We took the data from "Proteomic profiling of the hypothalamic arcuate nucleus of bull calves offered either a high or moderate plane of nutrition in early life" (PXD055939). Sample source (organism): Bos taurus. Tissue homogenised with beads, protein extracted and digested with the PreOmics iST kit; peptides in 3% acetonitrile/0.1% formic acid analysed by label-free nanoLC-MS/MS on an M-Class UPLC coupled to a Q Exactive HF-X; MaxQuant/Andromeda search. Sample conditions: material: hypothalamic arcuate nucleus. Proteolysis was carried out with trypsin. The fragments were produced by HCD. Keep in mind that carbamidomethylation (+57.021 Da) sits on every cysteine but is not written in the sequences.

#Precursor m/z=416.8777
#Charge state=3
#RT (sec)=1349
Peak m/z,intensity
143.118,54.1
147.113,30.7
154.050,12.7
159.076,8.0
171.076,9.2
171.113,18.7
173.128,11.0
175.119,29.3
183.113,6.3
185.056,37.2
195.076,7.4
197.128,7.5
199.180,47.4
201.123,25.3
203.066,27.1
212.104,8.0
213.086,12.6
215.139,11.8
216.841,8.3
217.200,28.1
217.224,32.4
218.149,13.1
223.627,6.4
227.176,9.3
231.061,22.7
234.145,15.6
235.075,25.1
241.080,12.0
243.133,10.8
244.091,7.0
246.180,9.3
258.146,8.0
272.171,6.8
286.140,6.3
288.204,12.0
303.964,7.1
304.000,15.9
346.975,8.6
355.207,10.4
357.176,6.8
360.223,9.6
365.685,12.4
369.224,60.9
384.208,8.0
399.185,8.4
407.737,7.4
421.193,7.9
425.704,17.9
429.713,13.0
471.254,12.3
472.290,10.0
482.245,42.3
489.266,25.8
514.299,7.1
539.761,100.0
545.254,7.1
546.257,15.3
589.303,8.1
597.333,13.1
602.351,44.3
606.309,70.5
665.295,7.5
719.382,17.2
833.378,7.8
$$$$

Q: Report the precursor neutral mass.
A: Applying (m/z − 1.00728) × 3 yields 1247.611 Da.

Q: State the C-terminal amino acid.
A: Arginine, symbol R.

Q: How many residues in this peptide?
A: The peptide is 11 residues long.

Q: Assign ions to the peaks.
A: y1 175.119, y3(2+) 223.627, y7(2+) 425.704, y8(2+) 482.245, y9(2+) 539.761, b2 171.113, b3 286.140, y7-NH3 833.378, a2 143.118, a3 258.146

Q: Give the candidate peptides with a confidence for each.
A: AVDITTSDRDR [very high, 99%]

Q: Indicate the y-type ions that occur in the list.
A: y1, y3, y7, y8 and y9.